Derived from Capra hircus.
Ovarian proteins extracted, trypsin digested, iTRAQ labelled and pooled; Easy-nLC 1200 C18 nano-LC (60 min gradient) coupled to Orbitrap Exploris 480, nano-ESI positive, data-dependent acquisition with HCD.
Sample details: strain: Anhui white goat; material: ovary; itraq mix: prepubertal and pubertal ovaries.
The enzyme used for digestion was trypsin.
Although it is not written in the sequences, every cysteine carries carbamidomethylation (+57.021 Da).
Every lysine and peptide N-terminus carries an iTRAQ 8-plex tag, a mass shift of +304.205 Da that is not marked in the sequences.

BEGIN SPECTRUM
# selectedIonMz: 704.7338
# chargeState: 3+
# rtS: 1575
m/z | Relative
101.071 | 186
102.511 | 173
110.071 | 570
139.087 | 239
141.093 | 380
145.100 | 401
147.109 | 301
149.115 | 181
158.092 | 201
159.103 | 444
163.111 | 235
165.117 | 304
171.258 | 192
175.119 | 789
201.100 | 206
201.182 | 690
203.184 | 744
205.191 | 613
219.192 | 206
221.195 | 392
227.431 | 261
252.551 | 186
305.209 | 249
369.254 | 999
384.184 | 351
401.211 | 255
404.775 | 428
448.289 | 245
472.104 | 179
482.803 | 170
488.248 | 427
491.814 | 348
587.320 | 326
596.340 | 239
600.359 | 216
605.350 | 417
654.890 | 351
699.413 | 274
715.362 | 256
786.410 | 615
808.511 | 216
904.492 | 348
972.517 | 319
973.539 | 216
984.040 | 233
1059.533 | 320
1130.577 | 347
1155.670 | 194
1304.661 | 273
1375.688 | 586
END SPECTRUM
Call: KASSASSVAQVSPER, 99%
PTMs: only the fixed ones; Molecular formula: C75[13C]14H154N26[15N]2O30; Precursor mass error: -0.0 ppm; Matched intensity: 49%; Backbone bonds with an ion: 12 of 14; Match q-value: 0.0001; Precursor neutral mass: 2111.180 Da; Residues the ladder does not order: S7-V8, P13-E14
Assignments: 101.071 Imm-Q, 158.092 y1-NH3, 175.119 y1, 369.254 b1++, 384.184 y3-NH3, 401.211 y3, 404.775 b2++, 448.289 b3++, 482.803 b4-H2O++, 488.248 y4, 491.814 b4++, 587.320 y5, 605.350 b7-H2O++, 654.890 b8-H2O++, 699.413 b9++, 715.362 y6, 786.410 y7, 972.517 y9, 1059.533 y10, 1130.577 y11, 1304.661 y13, 1375.688 y14